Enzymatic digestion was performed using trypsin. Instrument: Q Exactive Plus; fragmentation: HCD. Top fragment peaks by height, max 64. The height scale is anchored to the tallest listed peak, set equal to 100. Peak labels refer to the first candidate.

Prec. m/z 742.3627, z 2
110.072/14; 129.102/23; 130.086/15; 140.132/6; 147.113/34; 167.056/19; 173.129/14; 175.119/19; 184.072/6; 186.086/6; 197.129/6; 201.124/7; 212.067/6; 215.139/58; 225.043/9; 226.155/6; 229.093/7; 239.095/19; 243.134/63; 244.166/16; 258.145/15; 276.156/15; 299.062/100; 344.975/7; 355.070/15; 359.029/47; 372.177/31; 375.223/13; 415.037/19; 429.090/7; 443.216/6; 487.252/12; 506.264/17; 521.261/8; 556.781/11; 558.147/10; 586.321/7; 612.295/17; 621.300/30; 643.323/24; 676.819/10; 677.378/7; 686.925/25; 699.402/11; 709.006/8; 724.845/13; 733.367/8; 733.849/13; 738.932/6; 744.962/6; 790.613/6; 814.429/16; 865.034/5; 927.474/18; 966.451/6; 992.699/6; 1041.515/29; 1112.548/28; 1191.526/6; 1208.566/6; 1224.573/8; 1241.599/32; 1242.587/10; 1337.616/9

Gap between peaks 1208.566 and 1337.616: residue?
The spacing comes out at 129.050. That corresponds to glutamate (E), residue mass 129.043.

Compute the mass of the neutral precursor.
1482.711 Da. Working: subtract the proton mass 1.00728 from the m/z, then multiply by 2.

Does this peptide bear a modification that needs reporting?
No.

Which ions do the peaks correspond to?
{"y1": 147.113, "y2": 276.156, "y3": 375.223, "y4": 506.264, "y5": 643.323, "y8": 927.474, "y9": 1041.515, "y9^2": 521.261, "y10": 1112.548, "y10^2": 556.781, "y11": 1241.599, "y11^2": 621.300, "b2": 243.134, "b3": 372.177, "b4": 443.216, "b11": 1208.566, "b12": 1337.616, "y1-H2O": 129.102, "y1-NH3": 130.086, "y2-H2O": 258.145, "y11-NH3": 1224.573, "y11-H2O^2": 612.295, "y12-H2O^2": 676.819, "a2": 215.139, "precursor-H2O^2": 733.367, "precursor-NH3^2": 733.849, "int(AN)": 186.086, "immonium H": 110.072}

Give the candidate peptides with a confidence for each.
LEEANGNIHMVEK, 0.99

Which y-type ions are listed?
y1, y2, y3, y4, y5, y8, y9, y10 and y11.

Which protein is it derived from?
Pre-mRNA-processing factor 6 (Prp6, Q9VVU6), residues 463 to 475.